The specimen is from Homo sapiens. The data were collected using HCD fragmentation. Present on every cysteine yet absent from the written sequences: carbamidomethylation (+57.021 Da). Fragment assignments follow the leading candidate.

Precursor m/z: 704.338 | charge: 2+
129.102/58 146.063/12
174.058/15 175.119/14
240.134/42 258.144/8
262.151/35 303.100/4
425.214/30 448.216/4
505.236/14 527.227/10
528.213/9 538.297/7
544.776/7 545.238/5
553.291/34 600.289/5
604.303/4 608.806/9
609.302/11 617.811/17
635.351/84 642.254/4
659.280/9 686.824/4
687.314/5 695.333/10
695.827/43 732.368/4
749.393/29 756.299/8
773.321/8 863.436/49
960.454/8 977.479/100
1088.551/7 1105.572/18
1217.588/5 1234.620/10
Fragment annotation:
  977.479 y8
  635.351 y5
  863.436 y7
  695.827 p-NH3 2+
  240.134 internal EK-H2O
  262.151 y2
  553.291 y9 2+
  425.214 y3
  749.393 y6
  1105.572 y9
  617.811 y10 2+
  174.058 b1
  175.119 y1
  146.063 a1
  609.302 y10-NH3 2+
  695.333 p-H2O 2+
  527.227 b4-H2O
  1234.620 y10
  528.213 b4-NH3
  608.806 y10-H2O 2+
  659.280 b5
  960.454 y8-NH3
  773.321 b6
  258.144 internal EK
  756.299 b6-NH3
  538.297 y4
  544.776 y9-NH3 2+
  1088.551 y9-NH3
  545.238 b4
  1217.588 y10-NH3
  303.100 b2
  732.368 y6-NH3
  642.254 b5-NH3
Leading candidate: [Acetyl]-MEKNNNPLYSR
Match probability: 99%
Next best: n/a
Calculated monoisotopic mass: 1406.6612 Da
Backbone bonds with an ion: 10 of 10
Species: Homo sapiens
Stretches of unproven order: none